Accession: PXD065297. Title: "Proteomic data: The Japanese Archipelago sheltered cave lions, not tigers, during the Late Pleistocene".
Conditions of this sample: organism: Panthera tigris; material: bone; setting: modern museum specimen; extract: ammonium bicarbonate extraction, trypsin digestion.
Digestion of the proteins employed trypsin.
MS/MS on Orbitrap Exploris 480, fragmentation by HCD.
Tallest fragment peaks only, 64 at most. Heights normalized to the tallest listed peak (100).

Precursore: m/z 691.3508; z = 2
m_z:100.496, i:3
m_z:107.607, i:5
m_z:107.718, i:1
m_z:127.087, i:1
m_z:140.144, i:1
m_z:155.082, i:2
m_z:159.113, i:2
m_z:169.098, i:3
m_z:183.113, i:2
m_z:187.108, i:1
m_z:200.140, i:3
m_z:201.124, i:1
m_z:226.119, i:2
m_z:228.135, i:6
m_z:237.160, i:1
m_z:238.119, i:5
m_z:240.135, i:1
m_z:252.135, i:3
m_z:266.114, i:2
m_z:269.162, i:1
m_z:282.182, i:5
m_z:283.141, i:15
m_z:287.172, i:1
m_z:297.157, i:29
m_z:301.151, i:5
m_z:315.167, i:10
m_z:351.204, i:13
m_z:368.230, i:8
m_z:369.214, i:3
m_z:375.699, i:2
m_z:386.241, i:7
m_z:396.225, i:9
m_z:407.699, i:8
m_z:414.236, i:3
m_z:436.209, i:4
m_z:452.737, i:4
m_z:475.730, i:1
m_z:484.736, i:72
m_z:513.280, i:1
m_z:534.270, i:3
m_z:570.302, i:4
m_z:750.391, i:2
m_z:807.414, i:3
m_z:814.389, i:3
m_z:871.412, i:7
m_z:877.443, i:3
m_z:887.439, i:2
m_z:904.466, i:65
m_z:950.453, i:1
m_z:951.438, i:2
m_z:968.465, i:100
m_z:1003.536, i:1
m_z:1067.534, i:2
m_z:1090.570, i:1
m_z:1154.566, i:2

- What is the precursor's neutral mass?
  Result 1380.687 Da; calc: (m/z − 1.00728) × 2.

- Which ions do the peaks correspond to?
  513.28 (y5) | 570.30 (y6) | 814.39 (y8) | 407.70 (y8^2) | 871.41 (y9) | 436.21 (y9^2) | 968.47 (y10) | 484.74 (y10^2) | 1067.53 (y11) | 534.27 (y11^2) | 1154.57 (y12) | 228.14 (b3) | 315.17 (b4) | 414.24 (b5) | 750.39 (y8-CH4SO) | 375.70 (y8-CH4SO^2) | 807.41 (y9-CH4SO) | 904.47 (y10-CH4SO) | 950.45 (y10-H2O) | 951.44 (y10-NH3) | 452.74 (y10-CH4SO^2) | 475.73 (y10-H2O^2) | 1003.54 (y11-CH4SO) | 1090.57 (y12-CH4SO) | 297.16 (b4-H2O) | 396.23 (b5-H2O) | 200.14 (a3) | 287.17 (a4) | 386.24 (a5) | 127.09 (int PG-CO) | 155.08 (int PG) | 159.11 (int SV-CO) | 169.10 (int SV-H2O) | 183.11 (int IS-H2O) | 187.11 (int SV) | 201.12 (int IS) | 252.14 (int PGP) | 351.20 (int VPGP)

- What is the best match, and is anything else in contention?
  GGISVPGPM[+15.9949]GPSGPR (fairly confident); GGISVPGP[+15.9949]MGPSGPR (doubtful)